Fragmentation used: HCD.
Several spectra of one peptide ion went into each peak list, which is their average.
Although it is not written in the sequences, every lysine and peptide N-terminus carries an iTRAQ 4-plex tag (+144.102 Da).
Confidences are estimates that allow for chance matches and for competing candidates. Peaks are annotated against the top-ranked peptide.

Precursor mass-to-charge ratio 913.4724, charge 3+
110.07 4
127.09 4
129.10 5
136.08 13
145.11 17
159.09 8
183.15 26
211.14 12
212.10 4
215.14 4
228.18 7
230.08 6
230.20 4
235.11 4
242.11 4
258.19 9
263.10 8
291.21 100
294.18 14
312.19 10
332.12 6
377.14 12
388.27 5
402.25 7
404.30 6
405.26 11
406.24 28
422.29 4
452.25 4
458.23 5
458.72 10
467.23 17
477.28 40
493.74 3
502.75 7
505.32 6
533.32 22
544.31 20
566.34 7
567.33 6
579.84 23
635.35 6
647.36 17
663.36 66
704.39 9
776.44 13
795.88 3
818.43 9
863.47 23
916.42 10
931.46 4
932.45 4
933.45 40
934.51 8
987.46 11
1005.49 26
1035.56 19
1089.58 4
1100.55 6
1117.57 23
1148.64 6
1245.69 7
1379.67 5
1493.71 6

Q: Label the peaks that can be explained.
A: [(291.21, "y1"), (406.24, "y2"), (477.28, "y3"), (663.36, "y4"), (776.44, "y5"), (863.47, "y6"), (934.51, "y7"), (1035.56, "y8"), (1148.64, "y9"), (1245.69, "y10"), (258.19, "b1"), (405.26, "b2"), (533.32, "b3"), (647.36, "b4"), (704.39, "b5"), (818.43, "b6"), (933.45, "b7"), (1117.57, "b9"), (1379.67, "b11"), (1493.71, "b12"), (916.42, "b7-NH3"), (987.46, "b8-NH3"), (1100.55, "b9-NH3"), (230.20, "a1"), (505.32, "a3"), (1089.58, "a9"), (183.15, "int PI-CO"), (211.14, "int PI"), (212.10, "int NP"), (215.14, "int IT"), (230.08, "int ND"), (235.11, "int FD-CO"), (263.10, "int FD"), (294.18, "int PIT-H2O"), (312.19, "int PIT"), (377.14, "int FDN"), (159.09, "imm(W)"), (145.11, "tag ion")]

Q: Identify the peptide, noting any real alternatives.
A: IFQNGNDAIFDNPITASIWADK (99%)

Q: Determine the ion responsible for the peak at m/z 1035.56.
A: What appears at m/z 1035.56 is y8, namely the last 8 residues (TASIWADK), charge 1+.

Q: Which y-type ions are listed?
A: y1, y2, y3, y4, y5, y6, y7, y8, y9 and y10.